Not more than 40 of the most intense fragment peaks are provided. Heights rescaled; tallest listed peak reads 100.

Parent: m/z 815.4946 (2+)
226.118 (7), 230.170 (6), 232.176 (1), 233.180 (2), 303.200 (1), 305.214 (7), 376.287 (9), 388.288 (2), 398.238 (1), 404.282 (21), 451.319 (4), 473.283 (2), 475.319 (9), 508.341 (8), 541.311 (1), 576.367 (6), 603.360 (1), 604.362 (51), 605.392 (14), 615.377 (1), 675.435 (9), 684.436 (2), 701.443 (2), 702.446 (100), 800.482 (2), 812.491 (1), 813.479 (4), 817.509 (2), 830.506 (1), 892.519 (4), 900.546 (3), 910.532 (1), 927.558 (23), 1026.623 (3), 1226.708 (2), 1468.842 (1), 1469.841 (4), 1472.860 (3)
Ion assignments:
m/z 451.319: y1 +K(tmtpro)
m/z 508.341: y2 +G
m/z 605.392: y3 +P
m/z 702.446: y4 +P
m/z 830.506: y5 +Q
m/z 927.558: y6 +P
m/z 1026.623: y7 +V
m/z 1226.708: y9 +AE
m/z 404.282: b1 +(tmtpro)-V
m/z 475.319: b2 +A
m/z 604.362: b3 +E
m/z 800.482: b5 +VP
m/z 684.436: y4-H2O
m/z 813.479: y5-NH3
m/z 910.532: b6-H2O
m/z 376.287: a1
m/z 576.367: a3
m/z 226.118: internal-PQ
m/z 305.214: whole tag
Top candidate: (tmtpro)-VAEVPQPPGK(tmtpro)
ID confidence: 99%
Elemental formula: C62[13C]14H126N14[15N]4O20
Theoretical neutral mass: 1628.9747 Da
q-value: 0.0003
Measured neutral mass: 1628.975 Da
Order taken from the database: none

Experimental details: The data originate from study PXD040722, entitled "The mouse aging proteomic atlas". The sample under study is from Mus musculus. Proteomic atlas of aging across eight mouse tissues (aorta, brain, heart, kidney, liver, lung, gastrocnemius muscle, abdominal skin) from male mice aged 6, 15, 24 and 30 months, with 4 biological replicates per age. Whole-tissue lysates and, for five tissues, a low-soluble protein-enriched fraction were analysed with TMT16plex labelling, so each multiplexed run combines all ages. Sample details: strain: C57BL/6J; genotype: wild type; mixed in run: ages 6, 15, 24 and 30 months. Digestion enzyme: trypsin. Instrument used: Orbitrap Fusion Lumos.